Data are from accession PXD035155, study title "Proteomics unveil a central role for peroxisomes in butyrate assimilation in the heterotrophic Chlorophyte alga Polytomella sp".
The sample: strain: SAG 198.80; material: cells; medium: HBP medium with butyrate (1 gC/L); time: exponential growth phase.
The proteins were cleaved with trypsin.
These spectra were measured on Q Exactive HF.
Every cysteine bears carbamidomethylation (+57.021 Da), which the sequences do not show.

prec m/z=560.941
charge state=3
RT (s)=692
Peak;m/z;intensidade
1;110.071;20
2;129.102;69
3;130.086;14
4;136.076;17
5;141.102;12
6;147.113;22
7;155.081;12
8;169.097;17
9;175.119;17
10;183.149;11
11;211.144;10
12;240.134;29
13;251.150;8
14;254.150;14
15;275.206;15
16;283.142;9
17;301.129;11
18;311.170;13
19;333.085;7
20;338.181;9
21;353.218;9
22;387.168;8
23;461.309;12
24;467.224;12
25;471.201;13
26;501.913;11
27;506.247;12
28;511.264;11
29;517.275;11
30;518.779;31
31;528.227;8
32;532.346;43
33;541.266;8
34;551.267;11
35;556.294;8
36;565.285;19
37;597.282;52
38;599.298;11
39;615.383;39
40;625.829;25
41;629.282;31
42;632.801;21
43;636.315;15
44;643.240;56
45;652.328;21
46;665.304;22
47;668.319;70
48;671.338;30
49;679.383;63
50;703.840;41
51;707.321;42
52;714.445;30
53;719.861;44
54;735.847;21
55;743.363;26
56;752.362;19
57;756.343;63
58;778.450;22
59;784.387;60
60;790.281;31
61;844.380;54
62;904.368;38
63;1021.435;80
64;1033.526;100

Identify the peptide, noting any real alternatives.
LPAAACGDM(+15.99)VM(+15.99)ASVKK 99%

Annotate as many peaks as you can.
129.10  y1-H2O
130.09  y1-NH3
147.11  y1
183.15  a2
211.14  b2
275.21  y2
353.22  b4
461.31  y4
532.35  y5
615.38  y6-CH4SO
629.28  y11²⁺
679.38  y6
703.84  y14-CH4SO²⁺
735.85  y14²⁺
756.34  b8
778.45  y7

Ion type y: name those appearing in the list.
y1, y2, y4, y5, y6, y7, y11 and y14.

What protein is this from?
60S ribosomal protein L23 (PPAR00522_LOCUS13739, A0A7S0YIV3, Polytomella parva), residues 52 to 67.

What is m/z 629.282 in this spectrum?
m/z 629.282 is labelled y11²⁺, which refers to the last 11 residues (CGDMVMASVKK), charge 2+.